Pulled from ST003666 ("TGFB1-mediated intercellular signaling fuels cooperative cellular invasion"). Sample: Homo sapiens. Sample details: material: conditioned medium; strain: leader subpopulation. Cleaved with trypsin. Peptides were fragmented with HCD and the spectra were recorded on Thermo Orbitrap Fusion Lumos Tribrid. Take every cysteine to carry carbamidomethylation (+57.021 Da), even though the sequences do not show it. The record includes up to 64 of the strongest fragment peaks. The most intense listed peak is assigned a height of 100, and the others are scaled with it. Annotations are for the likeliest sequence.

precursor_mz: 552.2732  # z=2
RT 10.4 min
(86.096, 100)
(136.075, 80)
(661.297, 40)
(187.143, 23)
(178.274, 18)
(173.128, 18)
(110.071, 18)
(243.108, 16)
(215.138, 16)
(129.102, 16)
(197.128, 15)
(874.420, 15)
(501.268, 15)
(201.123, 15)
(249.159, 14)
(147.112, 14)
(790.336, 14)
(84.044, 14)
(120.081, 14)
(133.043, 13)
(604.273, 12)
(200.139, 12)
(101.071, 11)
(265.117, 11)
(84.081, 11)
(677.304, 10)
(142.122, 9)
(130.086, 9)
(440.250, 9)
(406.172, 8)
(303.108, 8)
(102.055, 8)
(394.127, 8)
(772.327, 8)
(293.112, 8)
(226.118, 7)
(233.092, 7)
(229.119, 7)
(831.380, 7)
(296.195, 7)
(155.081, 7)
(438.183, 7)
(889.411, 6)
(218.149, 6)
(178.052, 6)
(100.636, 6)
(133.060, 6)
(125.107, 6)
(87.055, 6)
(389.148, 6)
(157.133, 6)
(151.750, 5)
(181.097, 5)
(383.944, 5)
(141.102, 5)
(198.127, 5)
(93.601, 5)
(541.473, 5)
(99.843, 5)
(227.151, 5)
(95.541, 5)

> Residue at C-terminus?
Lysine [K].

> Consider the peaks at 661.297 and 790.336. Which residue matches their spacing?
It works out to 129.039, which fits glutamate (E) (residue mass 129.043).

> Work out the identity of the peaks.
147.112 (y1), 218.149 (y2), 604.273 (y5), 661.297 (y6), 790.336 (y7), 889.411 (y8), 215.138 (b2), 129.102 (y1-H2O), 130.086 (y1-NH3), 200.139 (y2-H2O), 201.123 (y2-NH3), 772.327 (y7-H2O), 197.128 (b2-H2O), 296.195 (b3-H2O), 187.143 (a2), 84.044 (imm. E-H2O), 84.081 (imm. K-NH3), 86.096 (imm. L/I), 102.055 (imm. E), 133.043 (imm. C(cam))

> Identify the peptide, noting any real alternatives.
LTVEGPCEAK, probability 0.99